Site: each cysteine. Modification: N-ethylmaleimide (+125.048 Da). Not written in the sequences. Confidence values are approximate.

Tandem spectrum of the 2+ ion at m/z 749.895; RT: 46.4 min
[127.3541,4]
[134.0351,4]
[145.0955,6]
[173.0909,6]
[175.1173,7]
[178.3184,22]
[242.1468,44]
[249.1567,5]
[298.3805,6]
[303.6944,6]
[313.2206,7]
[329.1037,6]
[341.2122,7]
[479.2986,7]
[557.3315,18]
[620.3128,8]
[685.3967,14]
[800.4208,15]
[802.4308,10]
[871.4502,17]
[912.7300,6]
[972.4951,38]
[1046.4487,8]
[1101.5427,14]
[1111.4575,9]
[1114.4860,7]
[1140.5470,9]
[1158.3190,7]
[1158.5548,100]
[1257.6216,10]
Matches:
1. GALVGETADQPLTAR: 0.99
Mods: none
Formula: C63H107N19O23
Monoisotopic mass: 1497.7787 Da
Explained intensity: 74%
Bonds covered: 9 of 14
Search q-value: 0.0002
Protein: S-adenosyl-L-methionine-dependent methyltransferase (FGENESH: predicted gene_10.271, A0A0K3CKT3)
Protein positions: 226-240
Order not fixed by the main ion series: G1-L3, P11-A14
What each peak is:
| m/z | ion |
|---|---|
| 1158.5548 | y11 |
| 242.1468 | b3 |
| 972.4951 | y9 |
| 557.3315 | y5 |
| 871.4502 | y8 |
| 800.4208 | y7 |
| 1101.5427 | y10 |
| 685.3967 | y6 |
| 1257.6216 | y12 |
| 1140.5470 | y11-18 |
| 620.3128 | y12-18^2+ |
| 341.2122 | b4 |
| 313.2206 | a4 |
| 175.1173 | y1 |
| 173.0909 | internal TA |
| 145.0955 | internal TA-28 |

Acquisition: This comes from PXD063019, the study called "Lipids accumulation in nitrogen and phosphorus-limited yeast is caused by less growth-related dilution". The study covers Yarrowia lipolytica and Rhodotorula toruloides. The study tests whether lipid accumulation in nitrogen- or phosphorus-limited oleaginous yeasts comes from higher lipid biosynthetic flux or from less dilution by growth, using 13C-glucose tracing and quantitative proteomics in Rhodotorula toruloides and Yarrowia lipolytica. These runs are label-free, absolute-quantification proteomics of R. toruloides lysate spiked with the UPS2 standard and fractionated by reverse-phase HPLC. Experimental condition: strain: IFO0880; material: cells; method: label-free data-dependent acquisition, Orbitrap Fusion Lumos. Protein digestion was performed with trypsin. Fragmentation method: HCD.